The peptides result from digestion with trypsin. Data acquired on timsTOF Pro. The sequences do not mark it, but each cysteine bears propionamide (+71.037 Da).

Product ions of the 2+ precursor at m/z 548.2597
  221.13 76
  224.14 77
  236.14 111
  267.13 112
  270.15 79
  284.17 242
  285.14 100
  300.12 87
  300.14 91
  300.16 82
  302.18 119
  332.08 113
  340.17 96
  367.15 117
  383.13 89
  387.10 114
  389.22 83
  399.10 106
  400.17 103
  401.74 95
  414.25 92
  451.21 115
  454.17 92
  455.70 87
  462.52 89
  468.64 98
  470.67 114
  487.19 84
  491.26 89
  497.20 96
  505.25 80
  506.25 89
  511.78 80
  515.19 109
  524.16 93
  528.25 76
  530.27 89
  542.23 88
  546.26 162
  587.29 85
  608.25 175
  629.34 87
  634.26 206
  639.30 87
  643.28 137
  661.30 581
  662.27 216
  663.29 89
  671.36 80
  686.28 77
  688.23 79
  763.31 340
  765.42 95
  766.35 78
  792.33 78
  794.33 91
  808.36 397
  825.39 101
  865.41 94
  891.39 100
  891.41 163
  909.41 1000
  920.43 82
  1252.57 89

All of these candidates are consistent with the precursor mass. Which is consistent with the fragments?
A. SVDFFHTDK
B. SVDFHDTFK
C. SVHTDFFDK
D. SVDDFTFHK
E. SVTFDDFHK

The answer is E, SVTFDDFHK.

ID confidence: 99%
Peak identities: 284.17 = y2, 515.19 = DDFH internal, 528.25 = y4-H2O, 546.26 = y4, 643.28 = y5-H2O, 661.30 = y5, 794.33 = b7-H2O, 808.36 = y6, 891.39 = y7-H2O, 909.41 = y7